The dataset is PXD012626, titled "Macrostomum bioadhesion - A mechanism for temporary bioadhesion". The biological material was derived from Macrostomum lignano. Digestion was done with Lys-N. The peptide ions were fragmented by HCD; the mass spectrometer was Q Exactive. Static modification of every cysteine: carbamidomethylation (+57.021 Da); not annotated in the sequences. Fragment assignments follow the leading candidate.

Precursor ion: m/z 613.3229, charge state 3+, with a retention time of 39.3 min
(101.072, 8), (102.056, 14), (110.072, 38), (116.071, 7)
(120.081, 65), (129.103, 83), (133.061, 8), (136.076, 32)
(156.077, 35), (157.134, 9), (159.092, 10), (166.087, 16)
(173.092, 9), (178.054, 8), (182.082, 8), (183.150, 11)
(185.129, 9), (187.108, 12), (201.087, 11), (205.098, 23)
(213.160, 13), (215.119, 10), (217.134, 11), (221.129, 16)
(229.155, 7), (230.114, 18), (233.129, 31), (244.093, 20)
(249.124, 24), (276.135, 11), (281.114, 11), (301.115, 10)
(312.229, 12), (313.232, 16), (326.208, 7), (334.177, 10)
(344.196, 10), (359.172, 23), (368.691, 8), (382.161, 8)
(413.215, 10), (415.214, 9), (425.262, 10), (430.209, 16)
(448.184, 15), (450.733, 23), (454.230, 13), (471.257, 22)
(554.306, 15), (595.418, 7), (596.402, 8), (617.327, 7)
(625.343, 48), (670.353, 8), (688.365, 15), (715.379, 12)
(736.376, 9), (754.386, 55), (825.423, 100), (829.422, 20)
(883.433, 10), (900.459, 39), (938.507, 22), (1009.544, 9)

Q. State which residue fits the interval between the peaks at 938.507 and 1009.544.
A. The observed gap, 71.037, agrees with the residue mass of alanine (A), 71.037.

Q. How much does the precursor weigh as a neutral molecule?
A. 1836.947 Da, where the mass equals 3 times (m/z − 1.00728).

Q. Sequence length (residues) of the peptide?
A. 16 residues.

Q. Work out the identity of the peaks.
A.
- 101.072: imm Q
- 102.056: imm E
- 110.072: imm H
- 120.081: imm F
- 156.077: y1
- 157.134: int AL-CO
- 173.092: int AE-CO
- 185.129: int AL
- 201.087: int AE
- 244.093: int DQ
- 359.172: int PFN
- 368.691: y6-H2O++
- 413.215: y7++
- 415.214: b7++
- 425.262: y3
- 430.209: int PFNA
- 450.733: b8++
- 454.230: b4-NH3
- 471.257: b4
- 554.306: y4
- 625.343: y5
- 715.379: b6
- 736.376: y6-H2O
- 754.386: y6
- 825.423: y7
- 829.422: b7
- 883.433: b8-NH3
- 900.459: b8
- 938.507: y8
- 1009.544: y9

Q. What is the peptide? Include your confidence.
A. KVDQPFNALAEAERLH, almost certain

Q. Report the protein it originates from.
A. Annexin (A0A1I8JGD2), residues 5 to 20 (other genes whose proteins hold it: 2).

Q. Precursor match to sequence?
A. The calculated m/z comes out at 613.3234, for an error of -0.7 ppm.

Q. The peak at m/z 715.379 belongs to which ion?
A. The peak at m/z 715.379 is assigned to b6, which represents the first 6 residues (KVDQPF), charge 1+.